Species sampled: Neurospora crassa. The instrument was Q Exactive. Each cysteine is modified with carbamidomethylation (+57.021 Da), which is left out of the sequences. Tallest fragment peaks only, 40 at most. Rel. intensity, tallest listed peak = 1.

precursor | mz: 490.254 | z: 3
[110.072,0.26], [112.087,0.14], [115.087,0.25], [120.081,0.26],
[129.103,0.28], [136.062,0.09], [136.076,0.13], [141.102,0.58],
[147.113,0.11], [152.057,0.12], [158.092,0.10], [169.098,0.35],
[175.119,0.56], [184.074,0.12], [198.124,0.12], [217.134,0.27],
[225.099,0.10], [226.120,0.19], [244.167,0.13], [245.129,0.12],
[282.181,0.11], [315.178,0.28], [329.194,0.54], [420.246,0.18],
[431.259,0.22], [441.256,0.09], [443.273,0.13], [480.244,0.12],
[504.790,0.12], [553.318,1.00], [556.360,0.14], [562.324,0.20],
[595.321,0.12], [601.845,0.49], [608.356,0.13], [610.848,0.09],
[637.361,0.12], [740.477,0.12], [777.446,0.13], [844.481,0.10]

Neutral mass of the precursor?
(m/z − 1.00728) × 3 = 1467.740 Da.

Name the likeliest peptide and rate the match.
PAPPFPRPLS[Phospho]PGR, 0.99

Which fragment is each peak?
R-NH3 immonium 112.087, F immonium 120.081, a2+ 141.102, y1-NH3+ 158.092, b2+ 169.098, y1+ 175.119, int PF-CO 217.134, int PF 245.129, y3+ 329.194, y8-H3PO4++ 431.259, y8++ 480.244, y9-H3PO4++ 504.790, y10-H3PO4++ 553.318, y11-H3PO4++ 601.845, y6-H3PO4+ 608.356, y12-H3PO4++ 637.361

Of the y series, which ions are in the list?
y1, y3 and y8.